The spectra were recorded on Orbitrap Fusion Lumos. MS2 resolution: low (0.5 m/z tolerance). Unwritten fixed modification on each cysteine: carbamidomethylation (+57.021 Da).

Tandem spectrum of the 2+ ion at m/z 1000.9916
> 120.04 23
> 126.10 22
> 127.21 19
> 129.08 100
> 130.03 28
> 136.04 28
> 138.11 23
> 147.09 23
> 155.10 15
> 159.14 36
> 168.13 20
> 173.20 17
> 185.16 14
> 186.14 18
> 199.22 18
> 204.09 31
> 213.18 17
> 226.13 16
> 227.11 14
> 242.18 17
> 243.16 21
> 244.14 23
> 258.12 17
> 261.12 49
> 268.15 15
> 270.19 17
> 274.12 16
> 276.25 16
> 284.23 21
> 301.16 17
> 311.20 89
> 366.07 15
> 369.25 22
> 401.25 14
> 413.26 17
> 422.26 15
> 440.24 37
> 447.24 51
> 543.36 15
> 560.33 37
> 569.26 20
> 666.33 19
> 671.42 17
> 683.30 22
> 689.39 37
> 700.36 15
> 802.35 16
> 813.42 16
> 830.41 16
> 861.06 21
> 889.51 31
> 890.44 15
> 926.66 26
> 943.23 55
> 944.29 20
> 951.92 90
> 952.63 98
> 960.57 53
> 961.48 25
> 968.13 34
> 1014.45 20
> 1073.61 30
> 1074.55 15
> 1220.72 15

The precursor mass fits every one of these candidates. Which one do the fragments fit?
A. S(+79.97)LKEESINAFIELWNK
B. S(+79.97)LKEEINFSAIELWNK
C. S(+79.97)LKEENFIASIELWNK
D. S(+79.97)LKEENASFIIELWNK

Answer: C (S(+79.97)LKEENFIASIELWNK). For the b and y ions, the match counts are 7 for A, 8 for B, 11 for C and 9 for D.

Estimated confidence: 0.99
Ion assignments: 120.04: immonium F, 129.08: y1-H2O, 147.09: y1, 159.14: immonium W, 243.16: y2-H2O, 244.14: y2-NH3, 261.12: y2, 311.20: b3-H3PO4, 440.24: b4-H3PO4, 447.24: y3, 560.33: y4, 569.26: b5-H3PO4, 683.30: b6-H3PO4, 689.39: y5, 802.35: y6, 830.41: b7-H3PO4, 861.06: y14 2+, 889.51: y7, 890.44: y7 iso1, 951.92: prec-H3PO4 2+, 960.57: y8, 961.48: y8 iso1, 1014.45: b9-H3PO4, 1073.61: y9, 1074.55: y9 iso1, 1220.72: y10